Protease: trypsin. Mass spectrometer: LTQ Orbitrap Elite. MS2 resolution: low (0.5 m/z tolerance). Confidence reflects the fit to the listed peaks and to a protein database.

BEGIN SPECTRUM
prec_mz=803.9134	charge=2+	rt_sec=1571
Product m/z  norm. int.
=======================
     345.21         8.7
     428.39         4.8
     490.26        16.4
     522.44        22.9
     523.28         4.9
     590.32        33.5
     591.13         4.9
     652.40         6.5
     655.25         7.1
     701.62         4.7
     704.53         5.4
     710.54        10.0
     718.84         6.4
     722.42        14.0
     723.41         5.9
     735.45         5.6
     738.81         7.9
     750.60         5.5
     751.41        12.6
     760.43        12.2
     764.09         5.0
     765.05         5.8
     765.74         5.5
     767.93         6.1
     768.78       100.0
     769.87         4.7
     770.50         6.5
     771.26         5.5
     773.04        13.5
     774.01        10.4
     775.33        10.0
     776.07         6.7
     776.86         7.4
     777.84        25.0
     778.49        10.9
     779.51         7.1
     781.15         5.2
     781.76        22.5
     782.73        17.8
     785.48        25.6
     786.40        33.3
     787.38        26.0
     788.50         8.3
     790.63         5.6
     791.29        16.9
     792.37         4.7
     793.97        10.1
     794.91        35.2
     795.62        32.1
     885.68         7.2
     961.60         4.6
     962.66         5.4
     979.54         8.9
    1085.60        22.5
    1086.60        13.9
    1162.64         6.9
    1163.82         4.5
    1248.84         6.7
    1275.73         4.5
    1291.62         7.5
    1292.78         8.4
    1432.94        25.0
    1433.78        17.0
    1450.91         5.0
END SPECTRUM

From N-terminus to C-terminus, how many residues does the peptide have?
It has 13 residues.

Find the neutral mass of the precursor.
1605.812 Da, obtained as 2 × (m/z − 1.00728).

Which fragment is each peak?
{"522.44": "y4", "722.42": "y6 +AE", "979.54": "y8 +TR", "490.26": "y8^2", "590.32": "y10^2 +AE", "428.39": "b3 +[Carbamidomethyl]-LKE", "885.68": "b7", "1085.60": "b9 +AE", "1432.94": "b12 +FAE", "704.53": "y6-18", "961.60": "y8-18", "962.66": "y8-17", "1162.64": "y10-17", "1291.62": "y11-17", "1275.73": "a11", "794.91": "p-18^2", "523.28": "y4 iso1", "723.41": "y6 iso1", "1086.60": "b9 iso1", "1163.82": "y10-17 iso1", "1433.78": "b12 iso1"}

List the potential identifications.
[Carbamidomethyl]-LKEAETRAEFAER (85%)